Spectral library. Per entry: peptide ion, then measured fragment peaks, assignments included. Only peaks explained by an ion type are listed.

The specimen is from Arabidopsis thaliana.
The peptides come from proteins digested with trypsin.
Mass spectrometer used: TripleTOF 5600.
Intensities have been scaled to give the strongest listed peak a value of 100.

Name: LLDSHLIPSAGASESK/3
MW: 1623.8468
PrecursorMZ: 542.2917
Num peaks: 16
234.15 23 y2
338.18 12 int. SHL
340.12 22 int. DSH
453.21 39 int. LDSH
521.26 16 y5
538.30 29 a5
548.29 22 b5-18
566.29 46 b5
578.28 23 y6
649.31 33 y7
651.39 15 a6
679.37 44 b6
699.85 10 y14(2+)
736.36 42 y8
792.45 34 b7
833.40 100 y9
Estimated confidence: 99%

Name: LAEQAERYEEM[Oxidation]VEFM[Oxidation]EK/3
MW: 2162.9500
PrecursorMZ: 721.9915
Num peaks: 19
157.13 30 a2
276.16 26 y2
314.17 26 b3
423.18 26 y3
442.23 19 b4
506.26 20 y4-64
570.26 94 y4
699.31 100 y5
733.33 23 b12(2+)
826.36 60 y12(2+)
861.88 56 y13(2+)
862.39 26 b14-18(2+)
925.90 74 y14(2+)
945.41 26 y7
990.43 64 y15(2+)
993.94 32 y16-64(2+)
1025.94 45 y16(2+)
1090.52 40 b9
1366.59 55 b11
Estimated confidence: 99%